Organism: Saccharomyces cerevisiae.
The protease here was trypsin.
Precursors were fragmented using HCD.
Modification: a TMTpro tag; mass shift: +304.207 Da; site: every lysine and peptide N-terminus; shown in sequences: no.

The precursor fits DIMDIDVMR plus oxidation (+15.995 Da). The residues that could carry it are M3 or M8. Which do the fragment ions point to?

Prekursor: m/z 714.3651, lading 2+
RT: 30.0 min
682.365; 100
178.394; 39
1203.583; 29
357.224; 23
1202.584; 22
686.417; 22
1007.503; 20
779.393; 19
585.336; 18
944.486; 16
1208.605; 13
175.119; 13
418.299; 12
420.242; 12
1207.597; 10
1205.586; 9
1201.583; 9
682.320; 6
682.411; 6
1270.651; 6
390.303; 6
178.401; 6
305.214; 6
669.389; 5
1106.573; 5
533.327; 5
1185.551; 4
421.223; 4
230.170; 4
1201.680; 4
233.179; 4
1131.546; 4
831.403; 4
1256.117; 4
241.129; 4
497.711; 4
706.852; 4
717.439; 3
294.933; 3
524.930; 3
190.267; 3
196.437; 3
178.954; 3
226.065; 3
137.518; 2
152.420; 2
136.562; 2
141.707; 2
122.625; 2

M8 bears the modification, and the peptide is DIMDIDVM[+15.9949]R. A fit to b4 at 779.393, b6 at 1007.503 and b7 at 1106.573 is obtained with M8 and not with M3.

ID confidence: near certain, 99%
Assigned peaks: 175.12 y1 | 421.22 y3 | 420.24 b1 | 533.33 b2 | 779.39 b4 | 1007.50 b6 | 1106.57 b7 | 357.22 y3-CH4SO | 585.34 y5-CH4SO | 831.40 y7-CH4SO | 944.49 y8-CH4SO | 682.37 precursor-CH4SO(2+) | 305.21 tag ion